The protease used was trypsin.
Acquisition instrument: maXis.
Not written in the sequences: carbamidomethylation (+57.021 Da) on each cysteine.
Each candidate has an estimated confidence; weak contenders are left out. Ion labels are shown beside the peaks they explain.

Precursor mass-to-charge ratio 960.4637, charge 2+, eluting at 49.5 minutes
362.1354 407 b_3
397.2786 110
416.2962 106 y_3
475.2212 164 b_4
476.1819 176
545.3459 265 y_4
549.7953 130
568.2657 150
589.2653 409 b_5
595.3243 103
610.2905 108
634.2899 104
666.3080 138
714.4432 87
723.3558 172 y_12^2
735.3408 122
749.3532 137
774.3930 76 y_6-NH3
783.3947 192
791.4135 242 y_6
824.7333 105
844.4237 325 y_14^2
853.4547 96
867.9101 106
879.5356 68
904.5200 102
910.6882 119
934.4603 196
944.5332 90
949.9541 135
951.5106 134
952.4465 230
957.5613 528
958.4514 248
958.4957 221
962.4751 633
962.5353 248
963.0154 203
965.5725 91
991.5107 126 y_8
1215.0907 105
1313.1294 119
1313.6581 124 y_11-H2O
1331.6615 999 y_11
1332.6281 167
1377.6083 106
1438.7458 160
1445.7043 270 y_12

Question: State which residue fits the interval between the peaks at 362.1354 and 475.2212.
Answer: Difference 113.0858, in line with leucine or isoleucine (L/I) (residue mass 113.0841).

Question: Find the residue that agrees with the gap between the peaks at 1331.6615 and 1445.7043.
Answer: The gap comes to 114.0428. The residue that fits is asparagine (N), residue mass 114.0429.

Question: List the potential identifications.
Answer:
  TMEINPENSIMDELRK: 99%